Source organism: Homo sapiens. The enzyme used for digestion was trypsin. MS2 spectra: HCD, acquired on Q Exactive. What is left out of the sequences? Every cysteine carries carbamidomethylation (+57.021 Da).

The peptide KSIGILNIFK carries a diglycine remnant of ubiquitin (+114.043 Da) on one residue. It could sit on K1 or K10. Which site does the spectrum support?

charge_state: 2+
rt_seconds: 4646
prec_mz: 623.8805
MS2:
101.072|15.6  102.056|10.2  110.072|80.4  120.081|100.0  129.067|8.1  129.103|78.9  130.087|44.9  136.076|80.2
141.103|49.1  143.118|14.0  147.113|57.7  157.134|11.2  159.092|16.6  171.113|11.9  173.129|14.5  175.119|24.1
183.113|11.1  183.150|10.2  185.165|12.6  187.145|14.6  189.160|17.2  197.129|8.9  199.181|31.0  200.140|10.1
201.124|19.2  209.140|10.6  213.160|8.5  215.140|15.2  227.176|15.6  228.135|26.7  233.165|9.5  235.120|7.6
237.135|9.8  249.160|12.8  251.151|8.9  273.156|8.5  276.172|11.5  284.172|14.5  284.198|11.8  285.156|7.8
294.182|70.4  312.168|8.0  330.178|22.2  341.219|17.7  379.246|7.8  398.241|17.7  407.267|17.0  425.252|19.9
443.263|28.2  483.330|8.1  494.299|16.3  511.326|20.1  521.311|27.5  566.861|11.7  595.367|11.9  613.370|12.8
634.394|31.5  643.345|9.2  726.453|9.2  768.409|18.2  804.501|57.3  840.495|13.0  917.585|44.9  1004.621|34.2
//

Ion(s) y1 at 147.113, y2 at 294.182 and y7 at 804.501: match for K1, no match for K10. It sits on K1: K[GG]SIGILNIFK.

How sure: 0.99
Fragment ions: F immonium at 120.08; y1-H2O at 129.10; y1-NH3 at 130.09; int. IG-CO at 143.12; y1 at 147.11; int. IG at 171.11; int. SI-CO at 173.13; int. SI-H2O at 183.11; int. IL-CO at 199.18; int. LN-CO at 200.14; int. SI at 201.12; int. IL at 227.18; int. LN at 228.14; y2-H2O at 276.17; int. IGI at 284.20; y2 at 294.18; b2-H2O at 312.17; b2 at 330.18; int. ILN at 341.22; int. GILN at 398.24; y3 at 407.27; b3-H2O at 425.25; b3 at 443.26; y9-NH3^2 at 494.30; y4 at 521.31; b5 at 613.37; y5 at 634.39; b6 at 726.45; y7 at 804.50; b7 at 840.50; y8 at 917.59; y9 at 1004.62